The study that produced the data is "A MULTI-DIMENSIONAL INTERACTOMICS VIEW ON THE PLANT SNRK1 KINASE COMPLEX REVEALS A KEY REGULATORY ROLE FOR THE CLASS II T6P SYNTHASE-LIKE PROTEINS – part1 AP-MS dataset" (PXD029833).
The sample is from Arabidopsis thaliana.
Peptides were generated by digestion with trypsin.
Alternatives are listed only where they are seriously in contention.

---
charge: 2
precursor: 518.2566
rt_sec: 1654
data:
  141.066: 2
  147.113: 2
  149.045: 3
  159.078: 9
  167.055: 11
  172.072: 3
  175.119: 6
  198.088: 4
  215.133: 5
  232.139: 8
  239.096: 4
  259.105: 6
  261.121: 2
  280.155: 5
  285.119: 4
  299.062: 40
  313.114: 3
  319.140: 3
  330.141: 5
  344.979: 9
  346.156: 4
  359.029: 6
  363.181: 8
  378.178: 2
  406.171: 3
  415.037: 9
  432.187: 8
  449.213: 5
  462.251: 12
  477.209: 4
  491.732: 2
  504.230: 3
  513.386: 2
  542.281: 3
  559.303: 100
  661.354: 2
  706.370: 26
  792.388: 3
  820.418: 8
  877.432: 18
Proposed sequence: ASGNFPVMGR
Confidence in the match: 99%
Other candidates: n/a
Calculated monoisotopic mass: 1034.4967 Da; Error: +1.8 ppm; Observed mass: 1034.499 Da; Cleavage: one end was not made by the enzyme
Fragment assignments: 141.066: b2-H2O; 159.078: b2; 172.072: internal-GN; 175.119: y1; 198.088: b3-H2O; 232.139: y2; 259.105: internal-SGN; 280.155: y5^2+; 313.114: b4-NH3; 319.140: internal-GNF; 330.141: b4; 346.156: y3-NH3; 363.181: y3; 406.171: internal-SGNF; 449.213: a5; 462.251: y4; 477.209: b5; 542.281: y5-NH3; 559.303: y5; 706.370: y6; 820.418: y7; 877.432: y8